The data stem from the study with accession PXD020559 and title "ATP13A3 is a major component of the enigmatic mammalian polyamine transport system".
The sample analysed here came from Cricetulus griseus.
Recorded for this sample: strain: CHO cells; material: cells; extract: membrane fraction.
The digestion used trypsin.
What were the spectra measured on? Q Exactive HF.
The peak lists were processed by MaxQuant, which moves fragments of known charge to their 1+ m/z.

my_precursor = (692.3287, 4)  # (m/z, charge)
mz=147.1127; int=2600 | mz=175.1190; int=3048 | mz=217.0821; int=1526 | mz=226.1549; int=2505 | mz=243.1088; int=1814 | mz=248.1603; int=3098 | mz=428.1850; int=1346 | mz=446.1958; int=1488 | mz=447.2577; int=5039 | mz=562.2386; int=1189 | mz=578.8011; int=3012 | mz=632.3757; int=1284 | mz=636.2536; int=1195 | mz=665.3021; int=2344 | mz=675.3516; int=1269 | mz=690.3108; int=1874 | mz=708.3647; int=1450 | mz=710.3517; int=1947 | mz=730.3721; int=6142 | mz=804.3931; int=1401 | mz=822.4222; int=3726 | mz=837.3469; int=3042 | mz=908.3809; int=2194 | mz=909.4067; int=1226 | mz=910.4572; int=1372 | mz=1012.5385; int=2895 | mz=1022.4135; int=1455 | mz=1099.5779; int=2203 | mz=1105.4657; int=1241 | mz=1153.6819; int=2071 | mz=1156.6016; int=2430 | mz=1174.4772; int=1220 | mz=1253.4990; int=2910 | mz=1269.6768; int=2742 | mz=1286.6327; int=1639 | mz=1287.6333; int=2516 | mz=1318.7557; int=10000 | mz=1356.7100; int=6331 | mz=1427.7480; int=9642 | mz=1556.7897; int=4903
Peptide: GDLNHQGDANTSEASLGSGPKPADAQTK
Conf.: 99%
PTMs: none
Elemental formula: C112H180N36O46
Calculated mass: 2765.2852 Da
Matched intensity: 62%
Bonds covered: 15 of 27
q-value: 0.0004
Neutral mass: 2765.286 Da
Order not shown by the fragments: G1-Q6, G7-D8, N10-T11, G19-K21, P22-D24, A25-Q26
Matched peaks: y1+ = 147.1127, y2+ = 248.1603, y4+ = 447.2577, y7+ = 730.3721, y10+ = 1012.5385, y11+ = 1099.5779, y12+ = 1156.6016, y12++ = 578.8011, y13+ = 1269.6768, y14+ = 1356.7100, y15+ = 1427.7480, y16+ = 1556.7897, y17++ = 822.4222, b6+ = 665.3021, b8+ = 837.3469, b9+ = 908.3809, b11++ = 562.2386, b11-H2O+ = 1105.4657, internal SE = 217.0821, internal PK = 226.1549